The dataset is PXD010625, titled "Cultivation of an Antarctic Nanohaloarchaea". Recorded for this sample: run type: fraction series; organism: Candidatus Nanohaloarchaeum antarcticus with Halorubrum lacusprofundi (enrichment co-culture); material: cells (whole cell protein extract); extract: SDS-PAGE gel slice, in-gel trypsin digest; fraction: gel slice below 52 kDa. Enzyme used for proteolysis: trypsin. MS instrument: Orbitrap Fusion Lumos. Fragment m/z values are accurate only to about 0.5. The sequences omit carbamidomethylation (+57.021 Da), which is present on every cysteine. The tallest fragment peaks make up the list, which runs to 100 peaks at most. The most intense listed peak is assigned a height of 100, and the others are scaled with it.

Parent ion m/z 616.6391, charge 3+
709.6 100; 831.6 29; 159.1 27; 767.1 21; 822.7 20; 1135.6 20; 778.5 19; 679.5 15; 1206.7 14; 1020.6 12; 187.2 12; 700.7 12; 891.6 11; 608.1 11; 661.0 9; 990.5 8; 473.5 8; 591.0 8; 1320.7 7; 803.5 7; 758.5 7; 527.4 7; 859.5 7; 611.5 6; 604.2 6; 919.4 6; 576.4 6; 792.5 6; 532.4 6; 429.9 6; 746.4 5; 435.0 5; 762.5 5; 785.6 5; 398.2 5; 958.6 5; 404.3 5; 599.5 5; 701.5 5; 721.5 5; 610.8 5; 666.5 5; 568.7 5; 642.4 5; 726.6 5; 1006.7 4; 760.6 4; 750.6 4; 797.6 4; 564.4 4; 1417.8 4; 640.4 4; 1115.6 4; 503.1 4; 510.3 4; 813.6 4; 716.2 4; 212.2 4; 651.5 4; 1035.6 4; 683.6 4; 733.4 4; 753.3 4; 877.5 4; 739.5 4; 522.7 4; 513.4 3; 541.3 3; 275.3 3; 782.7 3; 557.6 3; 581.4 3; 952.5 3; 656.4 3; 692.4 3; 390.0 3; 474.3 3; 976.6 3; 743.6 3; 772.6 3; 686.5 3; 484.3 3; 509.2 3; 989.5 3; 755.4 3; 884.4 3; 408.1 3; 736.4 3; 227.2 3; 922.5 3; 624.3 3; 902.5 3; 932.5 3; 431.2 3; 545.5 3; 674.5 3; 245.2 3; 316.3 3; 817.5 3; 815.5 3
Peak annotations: y(13)++ = 709.6; y(15)++ = 831.6; a(2)+ = 159.1; y(14)++ = 767.1; y(15)-H2O++ = 822.7; y(10)+ = 1135.6; y(7)+ = 778.5; y(6)+ = 679.5; y(11)+ = 1206.7; y(9)+ = 1020.6; b(2)+ = 187.2; y(13)-H2O++ = 700.7; y(8)+ = 891.6; y(12)++ = 661.0; y(13)+++ = 473.5; y(12)+ = 1320.7; y(5)+ = 532.4; y(4)+ = 404.3; b(6)+ = 642.4; y(13)+ = 1417.8; y(3)+ = 275.3; b(6)-H2O+ = 624.3; b(4)+ = 431.2; b(3)+ = 316.3
Proposed peptides:
  SVEDPNADEIVFKEGAK (99%)
PTMs: none | Bonds covered: 13 of 16 | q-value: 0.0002 | Precursor neutral mass: 1846.895 Da | Order taken from the database: S1-V2, G15-K17